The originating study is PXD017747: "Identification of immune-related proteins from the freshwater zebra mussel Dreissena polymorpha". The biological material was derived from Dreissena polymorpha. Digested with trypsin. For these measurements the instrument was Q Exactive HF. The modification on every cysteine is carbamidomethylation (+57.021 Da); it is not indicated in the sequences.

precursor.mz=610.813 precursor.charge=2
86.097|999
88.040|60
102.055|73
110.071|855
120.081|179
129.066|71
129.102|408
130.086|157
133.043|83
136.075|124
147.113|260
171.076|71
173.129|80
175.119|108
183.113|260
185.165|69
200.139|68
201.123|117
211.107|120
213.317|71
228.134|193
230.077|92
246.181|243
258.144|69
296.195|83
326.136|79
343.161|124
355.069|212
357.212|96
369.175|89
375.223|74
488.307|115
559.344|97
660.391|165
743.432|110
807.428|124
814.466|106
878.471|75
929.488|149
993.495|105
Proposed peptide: LNDAM(ox)TALEVK, probability 0.99
PTMs: oxidation on M5
Elemental formula: C51H89N13O19S
Calculated mass: 1219.6118 Da
Bond coverage: 9 of 10
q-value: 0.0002
Measured neutral mass: 1219.611 Da
Residues the ladder does not order: L1-N2
Matched peaks: 86.097 imm(L/I), 88.040 imm(D), 102.055 imm(E), 129.102 y1-H2O, 130.086 y1-NH3, 147.113 y1, 200.139 a2, 211.107 b2-NH3, 228.134 b2, 230.077 internal-ND, 246.181 y2, 326.136 b3-NH3, 343.161 b3, 357.212 y3-H2O, 375.223 y3, 488.307 y4, 559.344 y5, 660.391 y6, 743.432 y7-CH4SO, 807.428 y7, 814.466 y8-CH4SO, 878.471 y8, 929.488 y9-CH4SO, 993.495 y9